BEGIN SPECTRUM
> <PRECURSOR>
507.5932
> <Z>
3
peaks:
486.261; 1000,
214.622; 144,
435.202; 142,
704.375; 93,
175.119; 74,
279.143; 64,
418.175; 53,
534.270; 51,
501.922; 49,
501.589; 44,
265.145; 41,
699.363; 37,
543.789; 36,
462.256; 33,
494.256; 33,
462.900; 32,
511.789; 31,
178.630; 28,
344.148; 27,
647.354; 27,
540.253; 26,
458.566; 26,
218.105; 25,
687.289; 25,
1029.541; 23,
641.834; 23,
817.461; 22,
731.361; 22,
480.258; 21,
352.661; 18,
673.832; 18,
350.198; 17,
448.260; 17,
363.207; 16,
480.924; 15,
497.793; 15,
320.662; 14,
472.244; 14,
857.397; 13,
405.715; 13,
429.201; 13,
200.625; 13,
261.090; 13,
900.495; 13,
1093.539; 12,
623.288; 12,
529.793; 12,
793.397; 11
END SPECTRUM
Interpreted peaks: {"486.26": "parent-64^3+", "214.62": "b3^2+", "435.20": "y3", "704.38": "y6", "175.12": "y1", "279.14": "b4^2+", "418.18": "y3-17", "534.27": "y4", "501.92": "parent-17^3+", "501.59": "parent-18^3+", "543.79": "b9^2+", "494.26": "b8^2+", "344.15": "b5-17^2+", "647.35": "y5", "540.25": "b4-17", "218.11": "y3^2+", "687.29": "b5-17", "1029.54": "y9-64", "817.46": "y7", "352.66": "b5^2+", "673.83": "b11^2+", "857.40": "b7-17", "429.20": "b7-17^2+", "261.09": "internal PM(+31.99)", "900.50": "y8-64", "1093.54": "y9"}
Possible sequences:
1. RRDEM(+15.99)LGLVPM(+31.99)R - fairly high
Chemical formula: C61H109N21O20S2 | Intensity explained: 82% | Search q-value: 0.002 | Taxon: Homo sapiens | Order taken from the database: R1-D3, P10-M11

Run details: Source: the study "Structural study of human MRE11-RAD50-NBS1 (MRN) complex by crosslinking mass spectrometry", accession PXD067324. This sample is of Homo sapiens origin. Recorded for this sample: material: purified recombinant MRN complex with ATM and DNA; strain: Expi293F (expression host); treatment: BS3 crosslinking with 80 bp dsDNA, ATP and ATM; extract: in-gel trypsin digest. Proteins were cut into peptides with trypsin. Instrument for these spectra: Orbitrap Exploris 480. These are deconvoluted peaks, so an ion of higher charge, the precursor included, can appear at its 1+ m/z.